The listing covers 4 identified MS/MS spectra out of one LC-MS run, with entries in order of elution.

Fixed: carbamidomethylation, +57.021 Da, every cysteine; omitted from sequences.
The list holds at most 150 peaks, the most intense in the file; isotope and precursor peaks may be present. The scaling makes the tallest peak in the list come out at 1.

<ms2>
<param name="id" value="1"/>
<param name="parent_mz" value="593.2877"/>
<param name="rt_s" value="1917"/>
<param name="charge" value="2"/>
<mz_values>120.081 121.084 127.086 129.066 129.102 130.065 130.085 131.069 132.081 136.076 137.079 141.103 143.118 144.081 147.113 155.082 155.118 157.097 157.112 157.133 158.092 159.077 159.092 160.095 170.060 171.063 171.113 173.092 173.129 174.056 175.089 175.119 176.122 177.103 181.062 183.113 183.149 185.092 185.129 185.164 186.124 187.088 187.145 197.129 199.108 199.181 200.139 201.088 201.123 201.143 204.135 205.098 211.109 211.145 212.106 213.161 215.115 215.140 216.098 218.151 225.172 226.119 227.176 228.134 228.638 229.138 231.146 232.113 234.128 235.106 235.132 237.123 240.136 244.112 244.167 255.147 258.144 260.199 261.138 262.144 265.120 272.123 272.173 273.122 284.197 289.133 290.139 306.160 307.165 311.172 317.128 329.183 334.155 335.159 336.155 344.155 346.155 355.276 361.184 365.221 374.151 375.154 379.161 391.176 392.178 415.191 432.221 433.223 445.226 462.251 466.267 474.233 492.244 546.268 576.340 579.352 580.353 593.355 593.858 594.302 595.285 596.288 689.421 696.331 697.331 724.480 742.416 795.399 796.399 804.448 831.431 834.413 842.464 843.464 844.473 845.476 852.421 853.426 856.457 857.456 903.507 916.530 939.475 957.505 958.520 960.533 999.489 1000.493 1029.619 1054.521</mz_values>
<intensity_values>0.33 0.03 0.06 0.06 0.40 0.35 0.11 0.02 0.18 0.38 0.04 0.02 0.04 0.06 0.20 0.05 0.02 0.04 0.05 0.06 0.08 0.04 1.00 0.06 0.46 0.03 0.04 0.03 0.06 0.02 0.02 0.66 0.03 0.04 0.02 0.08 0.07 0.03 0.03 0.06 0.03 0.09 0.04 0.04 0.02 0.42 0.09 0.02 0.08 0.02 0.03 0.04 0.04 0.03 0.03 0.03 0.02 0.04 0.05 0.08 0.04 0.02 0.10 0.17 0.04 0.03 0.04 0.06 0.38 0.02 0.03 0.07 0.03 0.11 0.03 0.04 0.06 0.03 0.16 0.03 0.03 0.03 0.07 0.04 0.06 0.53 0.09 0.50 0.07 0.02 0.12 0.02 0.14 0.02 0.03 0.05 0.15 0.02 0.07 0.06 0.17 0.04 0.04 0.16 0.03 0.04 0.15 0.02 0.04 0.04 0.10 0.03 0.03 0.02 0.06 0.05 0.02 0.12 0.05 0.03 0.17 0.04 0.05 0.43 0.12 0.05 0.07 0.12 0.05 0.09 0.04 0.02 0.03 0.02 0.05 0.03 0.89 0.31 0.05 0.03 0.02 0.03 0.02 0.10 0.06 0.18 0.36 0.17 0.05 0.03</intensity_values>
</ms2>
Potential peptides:
1) WFGVTYAADR: 99%
Assigned peaks: immonium W at 159.092; y8 at 852.421; y1 at 175.119; a2 at 306.160; y6 at 696.331; internal GV-CO at 129.102; immonium Y at 136.076; y9 at 999.489; immonium F at 120.081; y8 isotope at 853.426; y9 isotope at 1000.493; y5 at 595.285; b3 at 391.176; y4 at 432.221; b2 at 334.155; y6 isotope at 697.331; y7 at 795.399; internal VT at 201.123; y1-NH3 at 158.092; internal VT-H2O at 183.113; y3 at 361.184; a2 isotope at 307.165; internal TY-CO at 237.123; immonium W isotope at 160.095; internal GVT at 258.144; internal VT-CO at 173.129; y7 isotope at 796.399; y3-NH3 at 344.155; y4-NH3 at 415.191; internal GV at 157.097; internal FG at 205.098; internal FG-CO at 177.103; y5 isotope at 596.288; immonium Y isotope at 137.079; y2-NH3 at 273.122; internal GVT-H2O at 240.136; internal TY at 265.120; y1 isotope at 176.122; b3 isotope at 392.178; internal TYA at 336.155; immonium F isotope at 121.084; y4 isotope at 433.223; internal YA at 235.106; y8-H2O at 834.413; b2 isotope at 335.159

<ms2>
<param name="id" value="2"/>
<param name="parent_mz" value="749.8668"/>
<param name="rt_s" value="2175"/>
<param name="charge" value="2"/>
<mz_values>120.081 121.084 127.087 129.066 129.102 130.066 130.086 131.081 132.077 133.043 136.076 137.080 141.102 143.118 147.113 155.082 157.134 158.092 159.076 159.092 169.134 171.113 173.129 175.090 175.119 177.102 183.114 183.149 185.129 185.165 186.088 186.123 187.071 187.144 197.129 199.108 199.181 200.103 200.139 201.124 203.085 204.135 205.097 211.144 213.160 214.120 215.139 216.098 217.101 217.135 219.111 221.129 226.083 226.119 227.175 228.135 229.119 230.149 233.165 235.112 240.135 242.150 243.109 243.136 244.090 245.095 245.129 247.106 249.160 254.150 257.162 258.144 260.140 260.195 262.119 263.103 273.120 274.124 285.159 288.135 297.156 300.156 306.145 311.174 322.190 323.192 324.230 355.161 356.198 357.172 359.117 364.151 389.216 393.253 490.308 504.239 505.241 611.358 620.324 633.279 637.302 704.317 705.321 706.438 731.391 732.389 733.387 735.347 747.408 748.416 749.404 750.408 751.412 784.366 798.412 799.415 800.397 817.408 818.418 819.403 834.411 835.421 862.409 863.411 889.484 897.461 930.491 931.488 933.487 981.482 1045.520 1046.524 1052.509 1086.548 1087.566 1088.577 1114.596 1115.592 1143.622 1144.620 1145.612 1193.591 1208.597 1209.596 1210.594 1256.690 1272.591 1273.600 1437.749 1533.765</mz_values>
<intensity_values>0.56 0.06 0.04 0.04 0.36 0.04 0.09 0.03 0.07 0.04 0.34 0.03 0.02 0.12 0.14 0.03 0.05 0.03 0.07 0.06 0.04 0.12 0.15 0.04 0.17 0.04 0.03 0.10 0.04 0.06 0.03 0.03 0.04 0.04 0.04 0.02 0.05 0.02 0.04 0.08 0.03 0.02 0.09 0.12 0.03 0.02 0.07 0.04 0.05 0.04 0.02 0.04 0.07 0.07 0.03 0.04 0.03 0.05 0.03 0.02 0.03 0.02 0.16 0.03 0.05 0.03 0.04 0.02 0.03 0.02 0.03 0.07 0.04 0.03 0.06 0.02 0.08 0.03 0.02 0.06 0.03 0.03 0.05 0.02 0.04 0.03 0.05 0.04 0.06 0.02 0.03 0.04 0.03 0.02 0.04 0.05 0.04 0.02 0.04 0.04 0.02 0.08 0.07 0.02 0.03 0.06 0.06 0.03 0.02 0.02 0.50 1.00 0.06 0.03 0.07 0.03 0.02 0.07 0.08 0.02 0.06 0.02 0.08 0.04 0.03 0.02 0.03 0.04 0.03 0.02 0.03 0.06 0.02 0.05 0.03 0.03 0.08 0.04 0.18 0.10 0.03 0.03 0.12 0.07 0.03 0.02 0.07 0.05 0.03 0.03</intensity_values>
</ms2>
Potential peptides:
1) FGTFDLLAEDNQK picked at isotope +1: 99%
Assigned peaks: immonium F at 120.081; y1-H2O at 129.102; y1 at 147.113; y1-NH3 at 130.086; b2 at 205.097; y6 at 704.317; y7 isotope at 818.418; y2-NH3 at 258.144; y6 isotope at 705.321; y7 at 817.408; immonium F isotope at 121.084; y9 isotope at 1046.524; b3-H2O at 288.135; y4 at 504.239; b3 at 306.145; y4 isotope at 505.241; y8 isotope at 931.488; a2 at 177.102; internal TFD at 364.151; y5 at 633.279; y3 at 389.216; y8 at 930.491; y9 at 1045.520; internal EDN at 359.117; y2-H2O at 257.162

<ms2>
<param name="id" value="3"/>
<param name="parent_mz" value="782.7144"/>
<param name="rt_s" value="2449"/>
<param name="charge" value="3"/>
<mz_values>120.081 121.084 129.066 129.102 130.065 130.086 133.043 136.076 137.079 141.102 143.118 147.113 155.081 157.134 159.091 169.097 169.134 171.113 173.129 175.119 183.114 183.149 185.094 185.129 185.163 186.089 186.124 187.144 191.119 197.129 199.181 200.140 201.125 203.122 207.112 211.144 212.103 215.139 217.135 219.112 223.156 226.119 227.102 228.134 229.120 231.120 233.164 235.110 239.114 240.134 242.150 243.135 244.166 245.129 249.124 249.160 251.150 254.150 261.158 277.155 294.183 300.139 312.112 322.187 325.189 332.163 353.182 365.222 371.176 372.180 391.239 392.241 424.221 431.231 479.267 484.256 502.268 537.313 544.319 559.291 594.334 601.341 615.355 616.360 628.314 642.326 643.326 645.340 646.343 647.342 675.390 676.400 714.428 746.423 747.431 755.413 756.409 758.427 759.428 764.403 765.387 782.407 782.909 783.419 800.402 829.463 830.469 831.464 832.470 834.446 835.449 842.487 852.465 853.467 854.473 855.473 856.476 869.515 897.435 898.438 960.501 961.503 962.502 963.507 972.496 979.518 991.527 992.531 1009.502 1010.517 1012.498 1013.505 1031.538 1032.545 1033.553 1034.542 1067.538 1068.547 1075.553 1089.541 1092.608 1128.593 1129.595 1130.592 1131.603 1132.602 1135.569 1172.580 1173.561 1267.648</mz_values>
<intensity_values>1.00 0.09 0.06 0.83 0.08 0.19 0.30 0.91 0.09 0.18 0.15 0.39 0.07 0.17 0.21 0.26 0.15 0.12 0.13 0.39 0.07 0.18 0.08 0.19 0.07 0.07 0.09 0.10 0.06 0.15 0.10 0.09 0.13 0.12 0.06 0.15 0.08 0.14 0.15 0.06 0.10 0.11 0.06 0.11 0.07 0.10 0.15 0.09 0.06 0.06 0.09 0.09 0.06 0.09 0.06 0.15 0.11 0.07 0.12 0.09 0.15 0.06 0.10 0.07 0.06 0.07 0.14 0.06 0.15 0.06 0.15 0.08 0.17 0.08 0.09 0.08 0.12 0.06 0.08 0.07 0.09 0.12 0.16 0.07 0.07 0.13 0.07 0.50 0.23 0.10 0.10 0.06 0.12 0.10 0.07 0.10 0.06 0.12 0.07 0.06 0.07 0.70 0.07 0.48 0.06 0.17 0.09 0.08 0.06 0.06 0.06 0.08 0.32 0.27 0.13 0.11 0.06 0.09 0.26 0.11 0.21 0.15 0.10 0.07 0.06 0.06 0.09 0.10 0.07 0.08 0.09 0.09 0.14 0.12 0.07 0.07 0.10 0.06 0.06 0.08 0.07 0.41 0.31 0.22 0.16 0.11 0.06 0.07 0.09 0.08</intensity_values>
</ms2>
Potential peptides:
1) LPSFVAVQSENCCPLYNAFK picked at isotope +2: 90%
Assigned peaks: immonium F at 120.081; immonium Y at 136.076; y1-H2O at 129.102; y1 at 147.113; y7 at 852.465; immonium C(cam) at 133.043; y7 isotope at 853.467; y1-NH3 at 130.086; a2 at 183.149; b6 at 615.355; internal CPL at 371.176; y2 at 294.183; b2 at 211.144; y5 at 642.326; y7 2nd isotope at 854.473; internal PSFVA at 502.268; internal PSFVAV at 601.341; b7 at 714.428; y7 3rd isotope at 855.473; y6 at 755.413; y8 isotope at 1013.505; immonium F isotope at 121.084; y8 at 1012.498; immonium Y isotope at 137.079; y2-NH3 at 277.155; y4 at 479.267; b5 at 544.319; b8 at 842.487; internal PSFV at 431.231; y3++ at 183.114; internal PLYNA at 559.291; y5 isotope at 643.326; b6 isotope at 616.360; b11 at 1172.580; internal PSF at 332.163; y7-NH3 at 835.449; y4++ at 240.134; internal CPL isotope at 372.180; y6 isotope at 756.409; y3 at 365.222

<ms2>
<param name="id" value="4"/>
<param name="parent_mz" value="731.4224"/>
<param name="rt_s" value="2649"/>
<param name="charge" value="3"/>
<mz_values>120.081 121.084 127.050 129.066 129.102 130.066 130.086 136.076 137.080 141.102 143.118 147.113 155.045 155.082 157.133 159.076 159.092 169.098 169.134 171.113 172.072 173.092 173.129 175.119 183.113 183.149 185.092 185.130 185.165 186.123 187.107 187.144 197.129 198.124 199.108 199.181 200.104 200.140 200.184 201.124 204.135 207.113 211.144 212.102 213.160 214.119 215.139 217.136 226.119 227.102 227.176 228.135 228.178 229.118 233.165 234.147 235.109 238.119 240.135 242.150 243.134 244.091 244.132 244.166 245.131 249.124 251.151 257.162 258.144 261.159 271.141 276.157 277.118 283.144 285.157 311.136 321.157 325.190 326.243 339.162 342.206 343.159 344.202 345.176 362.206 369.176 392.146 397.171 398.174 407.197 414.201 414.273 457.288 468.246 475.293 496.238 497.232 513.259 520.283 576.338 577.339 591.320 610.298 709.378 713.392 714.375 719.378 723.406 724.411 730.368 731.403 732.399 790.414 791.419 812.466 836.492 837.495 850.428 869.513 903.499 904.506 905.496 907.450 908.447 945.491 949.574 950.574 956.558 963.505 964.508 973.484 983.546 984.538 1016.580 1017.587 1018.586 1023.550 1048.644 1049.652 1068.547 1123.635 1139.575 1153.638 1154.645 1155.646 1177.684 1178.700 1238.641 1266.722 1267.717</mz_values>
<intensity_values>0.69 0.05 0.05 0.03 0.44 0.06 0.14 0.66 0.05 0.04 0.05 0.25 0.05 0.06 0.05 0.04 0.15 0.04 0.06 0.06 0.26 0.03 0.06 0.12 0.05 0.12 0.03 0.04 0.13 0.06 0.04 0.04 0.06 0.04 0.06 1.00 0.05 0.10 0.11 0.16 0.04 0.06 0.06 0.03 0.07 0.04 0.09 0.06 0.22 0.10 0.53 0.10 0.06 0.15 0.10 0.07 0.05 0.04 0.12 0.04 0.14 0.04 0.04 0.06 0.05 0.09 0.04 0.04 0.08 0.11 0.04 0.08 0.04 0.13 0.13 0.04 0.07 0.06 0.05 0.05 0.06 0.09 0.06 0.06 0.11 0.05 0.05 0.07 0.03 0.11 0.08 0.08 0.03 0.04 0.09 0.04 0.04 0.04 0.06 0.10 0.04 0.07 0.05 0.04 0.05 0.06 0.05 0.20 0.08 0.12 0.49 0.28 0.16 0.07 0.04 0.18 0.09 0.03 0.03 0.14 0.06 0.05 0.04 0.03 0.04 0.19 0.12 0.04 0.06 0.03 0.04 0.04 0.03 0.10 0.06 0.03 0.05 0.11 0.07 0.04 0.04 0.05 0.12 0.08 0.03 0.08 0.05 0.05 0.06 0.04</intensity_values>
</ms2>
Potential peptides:
1) LIVENIDKLHLIAQALMEK picked at isotope +1: 99%
Assigned peaks: a2 at 199.181; b2 at 227.176; y1-H2O at 129.102; y1 at 147.113; b15++ at 836.492; y7 at 790.414; y8 at 903.499; y1-NH3 at 130.086; y10 at 1153.638; a2 isotope at 200.184; y3 at 407.197; y9 at 1016.580; y2 at 276.157; y10 isotope at 1154.645; y2-H2O at 258.144; y5 at 591.320; y7 isotope at 791.419; y8 isotope at 904.506; b2 isotope at 228.178; internal IVE at 342.206; y9 isotope at 1017.587; y4 at 520.283; y11 at 1266.722; y2-NH3++ at 130.066; b3 at 326.243; y6 at 719.378; y11 isotope at 1267.717; internal AQA at 271.141; y10 2nd isotope at 1155.646; y9 2nd isotope at 1018.586

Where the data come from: For digestion, trypsin was used. Data were collected with HCD fragmentation on Q Exactive HF.